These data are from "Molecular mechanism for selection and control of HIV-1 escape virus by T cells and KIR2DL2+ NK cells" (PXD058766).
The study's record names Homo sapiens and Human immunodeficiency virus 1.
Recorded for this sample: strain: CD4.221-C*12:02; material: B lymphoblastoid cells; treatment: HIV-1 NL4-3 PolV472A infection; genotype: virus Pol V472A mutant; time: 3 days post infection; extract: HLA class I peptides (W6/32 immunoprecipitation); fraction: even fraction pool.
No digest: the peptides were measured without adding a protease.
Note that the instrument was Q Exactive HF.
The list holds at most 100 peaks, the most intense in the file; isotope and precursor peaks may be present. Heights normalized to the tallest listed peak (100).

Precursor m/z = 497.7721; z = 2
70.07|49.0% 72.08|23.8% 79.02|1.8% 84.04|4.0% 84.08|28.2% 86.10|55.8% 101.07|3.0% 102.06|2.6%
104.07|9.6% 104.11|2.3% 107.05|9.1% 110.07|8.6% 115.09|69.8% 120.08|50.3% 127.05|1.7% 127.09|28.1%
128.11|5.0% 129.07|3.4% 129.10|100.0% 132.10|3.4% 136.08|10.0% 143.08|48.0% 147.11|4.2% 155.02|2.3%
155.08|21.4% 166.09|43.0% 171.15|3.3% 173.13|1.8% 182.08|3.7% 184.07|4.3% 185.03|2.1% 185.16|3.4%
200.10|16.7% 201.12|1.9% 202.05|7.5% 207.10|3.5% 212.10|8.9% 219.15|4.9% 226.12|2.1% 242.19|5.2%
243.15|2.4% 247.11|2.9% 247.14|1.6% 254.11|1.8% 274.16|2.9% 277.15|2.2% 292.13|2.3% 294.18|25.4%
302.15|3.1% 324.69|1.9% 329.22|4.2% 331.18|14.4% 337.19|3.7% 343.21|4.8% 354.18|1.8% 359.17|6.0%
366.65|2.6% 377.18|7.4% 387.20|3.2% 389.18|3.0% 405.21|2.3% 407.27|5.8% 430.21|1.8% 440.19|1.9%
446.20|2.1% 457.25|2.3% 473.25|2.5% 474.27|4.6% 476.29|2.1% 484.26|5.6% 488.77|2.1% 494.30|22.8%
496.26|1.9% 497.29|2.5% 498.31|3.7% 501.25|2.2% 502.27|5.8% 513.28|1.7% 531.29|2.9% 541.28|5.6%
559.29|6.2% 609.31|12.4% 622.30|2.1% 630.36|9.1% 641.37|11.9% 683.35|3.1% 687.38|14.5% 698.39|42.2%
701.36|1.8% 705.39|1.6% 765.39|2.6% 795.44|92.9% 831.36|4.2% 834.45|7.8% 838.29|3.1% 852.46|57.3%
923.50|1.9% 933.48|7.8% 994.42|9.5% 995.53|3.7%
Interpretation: AAGPGFSLKF
Estimated confidence: 99%
Other candidates: n/a
Modifications: none
Elemental formula: C48H71N11O12
Matched intensity: 67%
Bond coverage: 9 of 9
Peak assignments: immonium P = 70.07, immonium K-NH3 = 84.08, immonium L/I = 86.10, int AG-CO = 101.07, a2 = 115.09, immonium F = 120.08, int GP-CO = 127.09, int AG = 129.07, b2 = 143.08, int GP = 155.08, y1 = 166.09, int SL-CO = 173.13, b3 = 200.10, int SL = 201.12, int GPG = 212.10, int AGP = 226.12, int LK = 242.19, y2-NH3 = 277.15, int GFS = 292.13, y2 = 294.18, int PGF = 302.15, int SLK = 329.22, b5 = 354.18, int GPGF = 359.17, int PGFS = 389.18, int GFSL = 405.21, y3 = 407.27, a6 = 473.25, y4-H2O = 476.29, parent-H2O^2+ = 488.77, y4 = 494.30, b6 = 501.25, int PGFSL = 502.27, int PGFSLK = 630.36, y5 = 641.37, b8-H2O = 683.35, y6 = 698.39, b8 = 701.36, y7 = 795.44, y8-H2O = 834.45, y8 = 852.46, y9 = 923.50